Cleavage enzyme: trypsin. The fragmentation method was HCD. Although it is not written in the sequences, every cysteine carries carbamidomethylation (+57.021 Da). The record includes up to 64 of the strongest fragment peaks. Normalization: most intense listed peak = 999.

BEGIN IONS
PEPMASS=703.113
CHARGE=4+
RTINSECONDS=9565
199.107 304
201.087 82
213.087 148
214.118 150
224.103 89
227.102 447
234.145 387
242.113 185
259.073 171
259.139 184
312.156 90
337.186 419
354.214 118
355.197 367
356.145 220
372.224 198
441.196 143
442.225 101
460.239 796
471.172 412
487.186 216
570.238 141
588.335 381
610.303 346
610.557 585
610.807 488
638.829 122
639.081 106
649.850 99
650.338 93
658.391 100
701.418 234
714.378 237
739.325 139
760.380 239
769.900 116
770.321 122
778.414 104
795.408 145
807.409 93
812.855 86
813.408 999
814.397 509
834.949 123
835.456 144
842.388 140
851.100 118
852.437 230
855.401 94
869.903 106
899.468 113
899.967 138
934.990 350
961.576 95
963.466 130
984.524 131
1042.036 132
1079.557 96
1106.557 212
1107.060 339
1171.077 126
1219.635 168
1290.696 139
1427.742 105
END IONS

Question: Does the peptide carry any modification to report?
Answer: Yes, specifically carbamylation on the N-terminus.

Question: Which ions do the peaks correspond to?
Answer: 234.145 is y2, 460.239 is y4, 588.335 is y5, 701.418 is y6, 961.576 is y8, 1290.696 is y11, 1427.742 is y12, 714.378 is y12(2+), 778.414 is y13(2+), 834.949 is y14(2+), 899.468 is y15(2+), 934.990 is y16(2+), 984.524 is y17(2+), 1042.036 is y18(2+), 1106.557 is y19(2+), 1171.077 is y20(2+), 813.408 is y21(3+), 610.303 is y21(4+), 851.100 is y22(3+), 259.139 is b2, 372.224 is b3, 842.388 is b7, 442.225 is y4-18, 769.900 is y13-17(2+), 242.113 is b2-17, 354.214 is b3-18, 355.197 is b3-17, 814.397 is a7, 199.107 is internal PE-28, 201.087 is internal AE, 227.102 is internal PE, 356.145 is internal PEE, 471.172 is internal PEED, 570.238 is internal PEEDV, 610.557 is y21(4+) 13C, 610.807 is y21(4+) 13C2, 835.456 is y14(2+) 13C, 899.967 is y15(2+) 13C, 1107.060 is y19(2+) 13C

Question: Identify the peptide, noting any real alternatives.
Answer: [+43.0058]-KSLPEEDVAEIQHAEEFLIKPESK [high]